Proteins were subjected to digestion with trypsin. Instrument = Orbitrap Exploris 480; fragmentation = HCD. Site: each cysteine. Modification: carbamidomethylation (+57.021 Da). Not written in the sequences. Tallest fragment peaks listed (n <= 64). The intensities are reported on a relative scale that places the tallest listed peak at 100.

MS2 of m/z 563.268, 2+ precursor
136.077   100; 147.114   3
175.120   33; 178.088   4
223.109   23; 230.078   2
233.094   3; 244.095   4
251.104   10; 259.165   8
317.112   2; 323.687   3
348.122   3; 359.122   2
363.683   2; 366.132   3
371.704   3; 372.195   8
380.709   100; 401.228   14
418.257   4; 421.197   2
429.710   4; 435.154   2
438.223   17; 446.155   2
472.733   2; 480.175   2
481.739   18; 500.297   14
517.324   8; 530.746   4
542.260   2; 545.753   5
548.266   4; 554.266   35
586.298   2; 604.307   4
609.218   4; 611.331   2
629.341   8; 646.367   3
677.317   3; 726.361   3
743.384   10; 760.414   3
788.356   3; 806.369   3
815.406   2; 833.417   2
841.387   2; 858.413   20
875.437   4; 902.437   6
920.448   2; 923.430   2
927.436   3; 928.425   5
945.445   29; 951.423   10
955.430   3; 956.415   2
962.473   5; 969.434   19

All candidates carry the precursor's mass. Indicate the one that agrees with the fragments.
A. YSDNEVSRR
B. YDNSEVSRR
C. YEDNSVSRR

Option: A; peptide: YSDNEVSRR.

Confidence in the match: near certain, 99%
Labelled peaks: imm(Y) at 136.077; y1 at 175.120; a2 at 223.109; int DN at 230.078; b2-H2O at 233.094; int NE at 244.095; b2 at 251.104; y4²⁺ at 259.165; int SDN at 317.112; y5²⁺ at 323.687; b3-H2O at 348.122; int DNE at 359.122; b3 at 366.132; y6-H2O²⁺ at 371.704; y6-NH3²⁺ at 372.195; y6²⁺ at 380.709; y3-NH3 at 401.228; y3 at 418.257; y7-NH3²⁺ at 429.710; y7²⁺ at 438.223; int SDNE at 446.155; y8-H2O²⁺ at 472.733; b4 at 480.175; y8²⁺ at 481.739; y4-NH3 at 500.297; y4 at 517.324; precursor-H2O²⁺ at 554.266; b5 at 609.218; y5-NH3 at 629.341; y5 at 646.367; y6-NH3 at 743.384; y6 at 760.414; y7-NH3 at 858.413; y7 at 875.437; a8 at 923.430; y8-NH3 at 945.445; b8 at 951.423; y8 at 962.473